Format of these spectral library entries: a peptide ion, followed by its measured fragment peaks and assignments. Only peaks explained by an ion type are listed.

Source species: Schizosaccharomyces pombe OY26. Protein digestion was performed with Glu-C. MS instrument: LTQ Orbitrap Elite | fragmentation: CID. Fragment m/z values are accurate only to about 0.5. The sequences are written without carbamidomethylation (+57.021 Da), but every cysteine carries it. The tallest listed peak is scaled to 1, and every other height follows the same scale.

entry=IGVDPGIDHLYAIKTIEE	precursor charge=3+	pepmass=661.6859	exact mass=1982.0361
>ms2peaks
385.21 (0.274) [b4+]
386.14 (0.060) [b4+ isotope]
533.77 (0.178) [y14+++]
609.13 (0.091) [y10++]
619.41 (0.132) [y5+]
620.47 (0.043) [y5+ isotope]
732.43 (0.074) [y6+]
733.41 (0.041) [y6+ isotope]
799.79 (0.524) [y14++]
803.50 (0.160) [y7+]
804.50 (0.079) [y7+ isotope]
857.82 (1.000) [y15++]
904.51 (0.067) [b9+]
905.65 (0.040) [b9+ isotope]
907.41 (0.668) [y16++]
966.64 (0.157) [y8+]
967.63 (0.105) [y8+ isotope]
//
Estimated probability: 0.99

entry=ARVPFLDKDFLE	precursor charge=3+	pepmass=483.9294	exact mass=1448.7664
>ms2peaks
147.99 (0.053) [y1+]
228.11 (0.012) [b2+]
261.17 (0.012) [y2+]
327.18 (0.043) [b3+]
342.75 (0.095) [b6++]
440.24 (0.072) [y7++]
571.35 (0.135) [b5+]
572.35 (0.031) [b5+ isotope]
595.32 (0.217) [b10++]
651.43 (0.039) [y5+]
652.06 (1.000) [b11++]
684.46 (0.049) [b6+]
766.34 (0.097) [y6+]
767.51 (0.025) [y6+ isotope]
799.44 (0.028) [b7+]
800.47 (0.016) [b7+ isotope]
879.40 (0.025) [y7+]
//
Estimated probability: 0.99

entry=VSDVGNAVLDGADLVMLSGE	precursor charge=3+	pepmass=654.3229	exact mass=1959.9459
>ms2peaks
292.06 (0.353) [y3+]
514.43 (0.133) [b11++]
518.20 (0.135) [y5-H2O+]
536.24 (0.624) [y5+]
537.30 (0.162) [y5+ isotope]
549.99 (0.206) [b12++]
572.24 (0.178) [b6+]
598.24 (0.093) [b13-H2O++]
607.30 (0.153) [b13++]
617.27 (0.083) [y6-H2O+]
626.24 (0.224) [b7-NH3+]
663.81 (0.333) [b14++]
713.58 (1.000) [b15++]
742.37 (0.365) [b8+]
743.52 (0.208) [b8+ isotope]
770.02 (0.107) [b16-H2O++]
778.77 (0.710) [b16++]
835.40 (0.411) [b17++]
855.48 (0.159) [b9+]
863.48 (0.159) [y8+]
869.96 (0.200) [b18-H2O++]
970.51 (0.083) [b10+]
1098.50 (0.096) [b12+]
1213.60 (0.342) [b13+]
1326.74 (0.168) [b14+]
//
Estimated probability: 0.99

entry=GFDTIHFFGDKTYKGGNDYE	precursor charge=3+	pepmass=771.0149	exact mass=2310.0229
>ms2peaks
403.12 (0.085) [b4-H2O+]
516.22 (0.088) [b5-H2O+]
667.94 (0.321) [b18+++]
671.31 (0.142) [b6+]
683.87 (0.214) [b12++]
782.29 (0.093) [y7+]
818.28 (0.108) [b7+]
829.66 (0.147) [b14++]
889.62 (1.000) [y15++]
943.90 (0.183) [b17++]
945.44 (0.247) [y8+]
946.29 (0.252) [y16++]
965.38 (0.105) [b8+]
996.62 (0.326) [y17++]
1001.43 (0.533) [b18++]
1046.30 (0.241) [y9+]
1047.36 (0.119) [y9+ isotope]
1082.63 (0.464) [b19++]
1137.47 (0.165) [b10+]
1138.41 (0.140) [b10+ isotope]
1346.53 (0.085) [y12+]
1493.63 (0.084) [y13+]
//
Estimated probability: 0.99